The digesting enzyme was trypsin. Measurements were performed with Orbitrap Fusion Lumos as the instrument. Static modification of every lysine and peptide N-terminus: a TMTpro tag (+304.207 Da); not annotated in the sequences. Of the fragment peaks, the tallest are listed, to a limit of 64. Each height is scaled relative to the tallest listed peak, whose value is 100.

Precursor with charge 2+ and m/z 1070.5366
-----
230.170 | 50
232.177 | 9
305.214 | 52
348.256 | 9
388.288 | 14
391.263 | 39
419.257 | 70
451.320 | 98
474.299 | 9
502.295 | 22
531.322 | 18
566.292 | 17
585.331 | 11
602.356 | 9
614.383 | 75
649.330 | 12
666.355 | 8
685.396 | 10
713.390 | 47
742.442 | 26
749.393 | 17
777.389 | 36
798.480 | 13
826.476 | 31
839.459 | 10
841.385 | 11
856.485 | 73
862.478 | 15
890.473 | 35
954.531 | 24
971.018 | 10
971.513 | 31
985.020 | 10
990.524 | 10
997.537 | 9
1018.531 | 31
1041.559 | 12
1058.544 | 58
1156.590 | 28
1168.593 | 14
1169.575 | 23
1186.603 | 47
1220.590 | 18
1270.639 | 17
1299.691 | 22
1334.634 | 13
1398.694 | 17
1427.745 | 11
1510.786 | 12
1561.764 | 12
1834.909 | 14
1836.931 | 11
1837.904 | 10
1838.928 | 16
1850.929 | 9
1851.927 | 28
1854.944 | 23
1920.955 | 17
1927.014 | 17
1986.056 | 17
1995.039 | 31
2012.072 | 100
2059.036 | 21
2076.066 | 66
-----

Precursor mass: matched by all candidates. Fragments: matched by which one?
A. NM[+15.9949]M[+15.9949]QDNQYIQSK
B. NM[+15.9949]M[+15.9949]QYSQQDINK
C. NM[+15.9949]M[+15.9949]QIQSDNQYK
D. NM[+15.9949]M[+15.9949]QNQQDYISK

C (NM[+15.9949]M[+15.9949]QIQSDNQYK). Matched b and y ions per candidate: 6 for A, 6 for B, 12 for C and 6 for D.

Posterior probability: 99%
Assigned peaks: y1 (451.320), y2 (614.383), y3 (742.442), y4 (856.485), y5 (971.513), y6 (1058.544), y7 (1186.603), y8 (1299.691), y9 (1427.745), b1 (419.257), b2 (566.292), b4 (841.385), y4-NH3 (839.459), y7-H2O (1168.593), y10-CH4SO (1510.786), b2-CH4SO (502.295), b3-CH4SO (649.330), b4-CH4SO (777.389), b5-CH4SO (890.473), b6-CH4SO (1018.531), b8-CH4SO (1220.590), b9-CH4SO (1334.634), a1 (391.263), intact tag (305.214)